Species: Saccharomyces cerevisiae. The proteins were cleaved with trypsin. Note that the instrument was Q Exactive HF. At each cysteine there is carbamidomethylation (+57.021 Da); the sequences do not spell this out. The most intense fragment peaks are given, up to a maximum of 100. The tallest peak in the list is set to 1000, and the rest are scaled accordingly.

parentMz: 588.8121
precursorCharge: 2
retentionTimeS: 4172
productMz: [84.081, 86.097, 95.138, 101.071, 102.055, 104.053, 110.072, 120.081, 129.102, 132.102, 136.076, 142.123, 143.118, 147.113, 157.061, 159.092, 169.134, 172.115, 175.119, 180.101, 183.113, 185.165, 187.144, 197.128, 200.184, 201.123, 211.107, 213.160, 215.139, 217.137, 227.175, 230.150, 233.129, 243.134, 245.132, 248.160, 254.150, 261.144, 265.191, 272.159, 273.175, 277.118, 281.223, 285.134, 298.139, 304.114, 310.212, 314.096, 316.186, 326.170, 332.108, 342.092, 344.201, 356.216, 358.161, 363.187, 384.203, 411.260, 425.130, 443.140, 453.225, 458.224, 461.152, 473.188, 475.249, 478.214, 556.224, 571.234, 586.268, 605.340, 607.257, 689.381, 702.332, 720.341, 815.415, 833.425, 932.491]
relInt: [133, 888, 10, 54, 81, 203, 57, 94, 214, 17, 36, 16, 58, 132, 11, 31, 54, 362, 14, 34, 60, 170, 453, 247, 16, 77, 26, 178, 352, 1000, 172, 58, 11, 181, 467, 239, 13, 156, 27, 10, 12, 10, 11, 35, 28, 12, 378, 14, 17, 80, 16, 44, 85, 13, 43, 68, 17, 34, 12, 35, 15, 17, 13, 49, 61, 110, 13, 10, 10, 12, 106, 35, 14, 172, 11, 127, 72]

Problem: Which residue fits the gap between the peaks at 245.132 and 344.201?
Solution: The spacing comes out at 99.069. That corresponds to valine (V), residue mass 99.068.

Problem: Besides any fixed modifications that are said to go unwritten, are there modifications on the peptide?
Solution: No, nothing to report.

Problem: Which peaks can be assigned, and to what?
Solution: 84.081: Imm-K-NH3; 86.097: Imm-L/I; 102.055: Imm-E; 104.053: Imm-M; 129.102: y1-H2O; 147.113: y1; 185.165: internal-LV-CO; 213.160: internal-LV; 215.139: internal-LE-CO; 217.137: a2; 227.175: internal-LL; 230.150: y2-H2O; 243.134: internal-LE; 245.132: b2; 248.160: y2; 314.096: internal-DDT-H2O; 332.108: internal-DDT; 344.201: b3; 356.216: internal-LLE; 358.161: internal-LED; 363.187: y3; 461.152: internal-EDDT; 473.188: internal-LEDD; 478.214: y4; 607.257: y5; 702.332: y6-H2O; 720.341: y6; 815.415: y7-H2O; 833.425: y7; 932.491: y8

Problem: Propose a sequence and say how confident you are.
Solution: MLVLLEDDTK (confidence 99%)

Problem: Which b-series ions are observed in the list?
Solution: b2 and b3.

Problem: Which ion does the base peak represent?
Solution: Ion: a2. m/z: 217.137. Corresponds to the first 2 residues (ML), charge 1+, minus CO.

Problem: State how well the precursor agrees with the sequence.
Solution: m/z (calc) = 588.8127; error = -1.0 ppm.

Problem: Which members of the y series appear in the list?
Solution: y1, y2, y3, y4, y5, y6, y7 and y8.